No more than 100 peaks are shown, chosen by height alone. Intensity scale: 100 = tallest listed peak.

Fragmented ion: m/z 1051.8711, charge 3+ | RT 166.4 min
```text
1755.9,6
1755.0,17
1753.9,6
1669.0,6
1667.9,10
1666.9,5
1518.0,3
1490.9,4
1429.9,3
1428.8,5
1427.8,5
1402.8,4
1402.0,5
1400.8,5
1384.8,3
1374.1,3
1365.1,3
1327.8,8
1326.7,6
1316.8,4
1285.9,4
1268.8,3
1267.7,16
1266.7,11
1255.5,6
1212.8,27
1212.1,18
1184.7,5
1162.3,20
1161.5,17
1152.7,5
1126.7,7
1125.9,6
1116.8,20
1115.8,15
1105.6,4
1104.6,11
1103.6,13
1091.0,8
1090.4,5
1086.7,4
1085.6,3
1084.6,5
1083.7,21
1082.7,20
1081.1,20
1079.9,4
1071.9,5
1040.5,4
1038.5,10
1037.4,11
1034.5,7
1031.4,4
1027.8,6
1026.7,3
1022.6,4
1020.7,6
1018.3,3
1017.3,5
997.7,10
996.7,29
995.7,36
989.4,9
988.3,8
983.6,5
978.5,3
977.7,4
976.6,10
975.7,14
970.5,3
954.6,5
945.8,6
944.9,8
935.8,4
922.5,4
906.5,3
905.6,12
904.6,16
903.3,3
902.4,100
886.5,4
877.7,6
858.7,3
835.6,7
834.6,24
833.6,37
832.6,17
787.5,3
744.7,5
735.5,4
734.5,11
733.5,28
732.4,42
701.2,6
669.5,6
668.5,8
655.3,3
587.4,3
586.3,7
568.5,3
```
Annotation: 732.4 (y6+); 833.6 (y7+); 904.6 (y8+); 975.7 (y9+); 1103.6 (y11+); 1400.8 (y14+); 944.9 (y19++); 832.6 (b5+); 995.7 (b6+); 1082.7 (b7+); 1266.7 (b9+); 1666.9 (b13+); 1753.9 (b14+); 877.7 (b14++); 1316.8 (b24++); 1086.7 (y11-NH3+); 1285.9 (y13-H2O+); 568.5 (b3-H2O+); 1081.1 (b19-H2O++); 1116.8 (b20-H2O++); 1161.5 (b21++ or y23++); 834.6 (y7+ isotope); 976.6 (y9+ isotope); 996.7 (b6+ isotope); 1402.0 (y14+ isotope)
Possible sequences:
* (tmt)-QEVFVYSPSPSSESPSLGAAATPIIM(ox)SR (firm)
Formula: C136[13C]4H222N33[15N]O46S
Calculated monoisotopic mass: 3152.5903 Da
Mass error: +0.4 ppm
Matched intensity: 38%
Cleavages seen: 12 of 27
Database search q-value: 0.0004
Species: Homo sapiens

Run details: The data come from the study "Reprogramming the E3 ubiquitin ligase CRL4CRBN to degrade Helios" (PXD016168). Species of origin: Homo sapiens. Experimental condition: run type: fraction series; strain: Jurkat; material: cells; health: T-cell acute lymphoblastic leukemia cell line; time: 4 hours; tmt channels: vehicle (DMSO) x3, ALV1 1 µM, ALV2 1 µM; fraction: 17. Peptides were generated by digestion with trypsin. Acquired on Orbitrap Fusion Lumos with CID. Fragment masses are of low resolution, good to about 0.5 m/z.